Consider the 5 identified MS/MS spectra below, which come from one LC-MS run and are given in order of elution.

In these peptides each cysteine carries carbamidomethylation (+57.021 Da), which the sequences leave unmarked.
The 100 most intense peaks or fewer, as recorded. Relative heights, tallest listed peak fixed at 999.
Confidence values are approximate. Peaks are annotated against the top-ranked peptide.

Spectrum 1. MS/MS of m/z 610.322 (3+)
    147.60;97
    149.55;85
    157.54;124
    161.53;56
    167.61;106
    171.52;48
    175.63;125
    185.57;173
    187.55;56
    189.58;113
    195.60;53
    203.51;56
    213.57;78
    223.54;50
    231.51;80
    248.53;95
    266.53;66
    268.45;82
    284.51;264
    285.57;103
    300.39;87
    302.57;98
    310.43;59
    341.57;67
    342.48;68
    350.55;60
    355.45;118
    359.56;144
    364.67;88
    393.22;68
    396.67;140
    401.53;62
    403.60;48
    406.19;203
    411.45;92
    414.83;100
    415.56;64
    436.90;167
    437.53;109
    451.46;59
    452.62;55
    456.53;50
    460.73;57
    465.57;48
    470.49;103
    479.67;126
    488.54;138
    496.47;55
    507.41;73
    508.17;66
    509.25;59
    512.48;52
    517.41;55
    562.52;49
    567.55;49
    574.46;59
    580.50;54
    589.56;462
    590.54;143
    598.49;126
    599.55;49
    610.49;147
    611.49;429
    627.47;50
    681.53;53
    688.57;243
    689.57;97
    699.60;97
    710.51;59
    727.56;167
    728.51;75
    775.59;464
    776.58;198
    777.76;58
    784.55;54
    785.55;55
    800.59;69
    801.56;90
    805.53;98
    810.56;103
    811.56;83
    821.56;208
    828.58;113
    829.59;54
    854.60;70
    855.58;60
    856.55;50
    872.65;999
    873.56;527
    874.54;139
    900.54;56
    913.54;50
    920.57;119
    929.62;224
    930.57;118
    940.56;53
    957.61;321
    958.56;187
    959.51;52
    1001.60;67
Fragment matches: 872.65 [y8]; 873.56 [y8 isotope]; 775.59 [y7]; 589.56 [y5]; 957.61 [b8]; 688.57 [y6]; 776.58 [y7 isotope]; 958.56 [b8 isotope]; 727.56 [b6]; 436.90 [y8++]; 590.54 [y5 isotope]; 488.54 [y4]; 479.67 [b8++]; 598.49 [b5]; 828.58 [b7]; 470.49 [b8-H2O++ or y4-H2O]; 810.56 [b7-H2O]; 414.83 [b7++]; 689.57 [y6 isotope]; 728.51 [b6 isotope]; 1001.60 [y9]; 451.46 [b4-H2O]; 710.51 [b6-NH3]; 580.50 [b5-H2O]; 829.59 [b7 isotope]; 599.55 [b5 isotope]
Proposed sequence: RKPSEETEPSVTEAIR [secure]
PTMs: none | Molecular formula: C76H129N23O29 | From protein: Uncharacterized protein (Tb10.26.0630, Q389K6) | Residues: 491-506 | Residues the ladder does not order: R1-E5, E13-R16

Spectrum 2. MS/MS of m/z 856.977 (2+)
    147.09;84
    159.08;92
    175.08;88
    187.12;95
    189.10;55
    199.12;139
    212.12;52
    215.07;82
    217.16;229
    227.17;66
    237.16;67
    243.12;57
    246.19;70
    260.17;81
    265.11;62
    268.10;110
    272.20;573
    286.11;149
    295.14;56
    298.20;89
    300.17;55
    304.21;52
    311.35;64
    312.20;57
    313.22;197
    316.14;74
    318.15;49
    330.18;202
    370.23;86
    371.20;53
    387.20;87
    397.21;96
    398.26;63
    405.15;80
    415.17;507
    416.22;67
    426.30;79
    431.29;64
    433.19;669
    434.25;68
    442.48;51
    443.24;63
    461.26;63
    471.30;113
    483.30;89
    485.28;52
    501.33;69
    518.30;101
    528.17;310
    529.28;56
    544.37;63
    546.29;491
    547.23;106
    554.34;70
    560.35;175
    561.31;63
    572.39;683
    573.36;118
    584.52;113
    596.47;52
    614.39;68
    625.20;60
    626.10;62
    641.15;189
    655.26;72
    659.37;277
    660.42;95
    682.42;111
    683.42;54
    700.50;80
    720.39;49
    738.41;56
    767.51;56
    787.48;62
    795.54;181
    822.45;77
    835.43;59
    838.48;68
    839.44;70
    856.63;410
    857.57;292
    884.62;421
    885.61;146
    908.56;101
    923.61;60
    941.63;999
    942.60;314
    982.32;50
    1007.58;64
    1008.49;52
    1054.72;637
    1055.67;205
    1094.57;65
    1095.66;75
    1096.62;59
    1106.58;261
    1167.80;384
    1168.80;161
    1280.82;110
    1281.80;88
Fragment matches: 941.63 [y9]; 572.39 [y5]; 433.19 [b4]; 1054.72 [y10]; 415.17 [b4-H2O]; 546.29 [b5]; 884.62 [y8]; 1167.80 [y11]; 942.60 [y9 isotope]; 528.17 [y10++]; 659.37 [b6]; 217.16 [b2]; 1055.67 [y10 isotope]; 641.15 [y12++]; 1168.80 [y11 isotope]; 286.11 [b3-H2O]; 885.61 [y8 isotope]; 199.12 [b2-H2O]; 573.36 [y5 isotope]; 471.30 [y9++]; 584.52 [y11++]; 682.42 [y6-H2O]; 1280.82 [y12]; 547.23 [b5 isotope]; 908.56 [b9-H2O]; 518.30 [a5]; 660.42 [b6 isotope]; 1281.80 [y12 isotope]; 370.23 [y3-H2O]; 147.09 [y1]; 260.17 [y2]; 405.15 [a4]; 700.50 [y6]; 554.34 [y5-H2O]; 434.25 [b4 isotope]; 787.48 [y7]; 923.61 [y9-H2O]; 189.10 [a2]; 304.21 [b3]
Proposed sequence: DTSEIILGPSKPSQIK [secure]
PTMs: none | Molecular formula: C75H129N19O26 | From protein: Flagellum targeting protein kharon1 (Tb10.6k15.1500, Q38A80) | Residues: 79-94 | Residues the ladder does not order: D1-T2, P12-Q14

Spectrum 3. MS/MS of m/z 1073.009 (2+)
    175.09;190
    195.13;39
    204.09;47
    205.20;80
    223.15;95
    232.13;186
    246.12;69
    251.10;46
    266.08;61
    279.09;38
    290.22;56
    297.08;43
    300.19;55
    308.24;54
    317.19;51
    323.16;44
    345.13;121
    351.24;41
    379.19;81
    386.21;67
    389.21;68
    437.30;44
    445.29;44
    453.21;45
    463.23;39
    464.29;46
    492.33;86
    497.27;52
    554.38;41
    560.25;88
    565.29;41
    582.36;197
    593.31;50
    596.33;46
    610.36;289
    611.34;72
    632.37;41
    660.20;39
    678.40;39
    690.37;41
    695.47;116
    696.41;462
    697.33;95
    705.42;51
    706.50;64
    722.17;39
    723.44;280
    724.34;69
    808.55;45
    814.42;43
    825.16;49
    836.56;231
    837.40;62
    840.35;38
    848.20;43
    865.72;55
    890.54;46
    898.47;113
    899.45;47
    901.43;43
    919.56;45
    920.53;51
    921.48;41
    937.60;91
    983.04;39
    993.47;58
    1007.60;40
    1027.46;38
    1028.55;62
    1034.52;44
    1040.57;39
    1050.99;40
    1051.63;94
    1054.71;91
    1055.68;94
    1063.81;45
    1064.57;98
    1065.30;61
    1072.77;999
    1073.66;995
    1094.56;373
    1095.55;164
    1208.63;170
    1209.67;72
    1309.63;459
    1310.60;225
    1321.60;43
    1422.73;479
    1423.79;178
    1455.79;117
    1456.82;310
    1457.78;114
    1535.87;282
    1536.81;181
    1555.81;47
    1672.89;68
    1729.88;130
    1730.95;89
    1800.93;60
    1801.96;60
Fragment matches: 1422.73 [y13]; 696.41 [y6]; 1309.63 [y12]; 1094.56 [y10]; 610.36 [b6]; 1535.87 [y14]; 723.44 [b7]; 836.56 [b8]; 1310.60 [y12 isotope]; 582.36 [y4]; 175.09 [y1]; 232.13 [b2]; 1536.81 [y14 isotope]; 1423.79 [y13 isotope]; 1208.63 [y11]; 1095.55 [y10 isotope]; 1729.88 [y16]; 345.13 [b3]; 695.47 [a7]; 898.47 [y8]; 697.33 [y6 isotope]; 1051.63 [b10]; 937.60 [b9]; 1730.95 [y16 isotope]; 611.34 [b6 isotope]; 1209.67 [y11 isotope]; 724.34 [b7 isotope]; 1672.89 [y15]; 837.40 [b8 isotope]; 1801.96 [y17 isotope]; 1800.93 [y17]; 290.22 [y2]; 865.72 [y16++]; 317.19 [a3]; 705.42 [b7-H2O]; 204.09 [a2]; 899.45 [y8 isotope]; 453.21 [y3]; 808.55 [a8]; 919.56 [b9-H2O]; 445.29 [a5]; 1034.52 [b10-NH3]; 565.29 [y4-NH3]; 678.40 [y6-H2O]
Proposed sequence: CAIAGHLITNPVSDGGEYDR [secure]
PTMs: only the fixed ones | Molecular formula: C90H141N27O32S | From protein: Uncharacterized protein (Tb07.5F10.840, Q57UM3) | Residues: 1419-1438 | Residues the ladder does not order: C1-A2, P11-V12, S13-D14

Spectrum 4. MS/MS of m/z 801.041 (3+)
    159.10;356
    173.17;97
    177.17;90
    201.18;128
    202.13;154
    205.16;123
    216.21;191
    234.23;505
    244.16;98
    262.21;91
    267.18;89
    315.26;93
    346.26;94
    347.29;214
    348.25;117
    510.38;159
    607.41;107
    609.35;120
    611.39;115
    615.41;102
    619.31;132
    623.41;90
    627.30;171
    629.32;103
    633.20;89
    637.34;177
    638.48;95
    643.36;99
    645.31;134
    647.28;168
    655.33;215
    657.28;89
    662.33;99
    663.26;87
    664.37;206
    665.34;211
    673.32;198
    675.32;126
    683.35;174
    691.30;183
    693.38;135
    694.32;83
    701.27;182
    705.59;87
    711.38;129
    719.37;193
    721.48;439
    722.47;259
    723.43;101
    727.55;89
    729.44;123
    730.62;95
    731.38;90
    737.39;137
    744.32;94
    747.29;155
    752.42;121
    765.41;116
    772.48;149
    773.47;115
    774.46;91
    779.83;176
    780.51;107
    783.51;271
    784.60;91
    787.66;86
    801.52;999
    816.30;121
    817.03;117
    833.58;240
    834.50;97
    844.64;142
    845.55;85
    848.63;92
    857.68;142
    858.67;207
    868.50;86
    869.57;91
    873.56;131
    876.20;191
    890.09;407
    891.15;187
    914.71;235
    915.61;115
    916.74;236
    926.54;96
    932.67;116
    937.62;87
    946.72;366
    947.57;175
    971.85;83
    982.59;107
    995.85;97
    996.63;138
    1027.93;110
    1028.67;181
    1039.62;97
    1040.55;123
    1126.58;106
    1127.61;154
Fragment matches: 234.23 [y2]; 890.09 [b14++]; 946.72 [b15++]; 159.10 [imm W]; 833.58 [b13++]; 347.29 [y3]; 510.38 [y4]; 1127.61 [y18++]; 772.48 [b6]; 205.16 [b2]; 1027.93 [b16++]; 643.36 [b5]; 177.17 [a2]; 623.41 [y5]
Proposed sequence: FGWDHEIM(ox)SDRDCLLYLSK [secure]
PTMs: oxidation on M8 | Molecular formula: C106H157N27O33S2 | From protein: Uncharacterized protein (Tb10.26.0630, Q389K6) | Residues: 428-446 | Residues the ladder does not order: W3-H5, I7-C13, S18-K19

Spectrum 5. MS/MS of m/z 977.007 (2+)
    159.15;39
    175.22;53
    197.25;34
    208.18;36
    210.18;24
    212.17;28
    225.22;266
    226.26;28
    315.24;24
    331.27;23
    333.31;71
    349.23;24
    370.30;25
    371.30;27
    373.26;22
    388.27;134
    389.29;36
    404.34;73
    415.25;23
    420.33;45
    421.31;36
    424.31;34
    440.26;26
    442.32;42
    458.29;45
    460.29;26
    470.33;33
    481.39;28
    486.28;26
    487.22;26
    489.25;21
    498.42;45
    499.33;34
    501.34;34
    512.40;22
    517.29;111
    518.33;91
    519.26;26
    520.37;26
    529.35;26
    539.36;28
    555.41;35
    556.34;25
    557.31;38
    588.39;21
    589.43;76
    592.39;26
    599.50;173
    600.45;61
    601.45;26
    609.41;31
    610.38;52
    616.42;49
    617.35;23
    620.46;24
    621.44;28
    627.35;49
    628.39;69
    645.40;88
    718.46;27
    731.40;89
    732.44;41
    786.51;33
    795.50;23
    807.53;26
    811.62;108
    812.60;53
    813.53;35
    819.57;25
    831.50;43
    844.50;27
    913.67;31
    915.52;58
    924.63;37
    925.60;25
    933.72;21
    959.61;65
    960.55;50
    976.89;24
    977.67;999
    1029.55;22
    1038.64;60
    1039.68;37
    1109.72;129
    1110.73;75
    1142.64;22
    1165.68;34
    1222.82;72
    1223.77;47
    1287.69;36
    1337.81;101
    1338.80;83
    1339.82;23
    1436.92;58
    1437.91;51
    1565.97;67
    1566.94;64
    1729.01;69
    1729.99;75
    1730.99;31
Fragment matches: 225.22 [b2]; 599.50 [y5]; 388.27 [b3]; 1109.72 [y10]; 517.29 [b4]; 811.62 [y7]; 1337.81 [y12]; 731.40 [b6]; 1338.80 [y12 isotope]; 1729.99 [y15 isotope]; 1110.73 [y10 isotope]; 1222.82 [y11]; 1729.01 [y15]; 1565.97 [y14]; 1566.94 [y14 isotope]; 600.45 [y5 isotope]; 1038.64 [y9]; 915.52 [b8]; 1436.92 [y13]; 175.22 [y1]; 812.60 [y7 isotope]; 616.42 [b5]; 1223.77 [y11 isotope]; 498.42 [y4]; 732.44 [b6 isotope]; 1039.68 [y9 isotope]; 924.63 [y8]; 389.29 [b3 isotope]; 555.41 [y10++]; 197.25 [a2]; 481.39 [y4-NH3]; 844.50 [b7]; 370.30 [b3-H2O]; 925.60 [y8 isotope]; 617.35 [b5 isotope]; 1142.64 [b10]; 1029.55 [b9]; 588.39 [a5]; 489.25 [a4]; 933.72 [y16++]
Proposed sequence: SHYEVDIANLPDTPLIR [secure]
PTMs: none | Molecular formula: C87H137N23O28 | From protein: Uncharacterized protein (Tb05.45E22.420, Q57Z37) | Residues: 159-175 | Residues the ladder does not order: P11-D12, P14-I16

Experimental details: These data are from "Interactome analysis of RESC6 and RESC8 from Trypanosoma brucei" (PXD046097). The sample was taken from Trypanosoma brucei. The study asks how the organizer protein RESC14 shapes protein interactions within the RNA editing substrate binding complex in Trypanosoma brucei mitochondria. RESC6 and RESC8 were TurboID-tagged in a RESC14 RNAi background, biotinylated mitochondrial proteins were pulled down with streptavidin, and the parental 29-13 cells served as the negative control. Recorded for this sample: strain: procyclic form 29-13; material: mitochondrial extract; extract: streptavidin pulldown of biotinylated proteins; genotype: RESC6-TurboID, RESC14 RNAi. Protein digestion was performed with trypsin. The instrument in this experiment was Orbitrap Fusion Lumos; ions were fragmented by HCD. Fragment masses are of low resolution, good to about 0.5 m/z.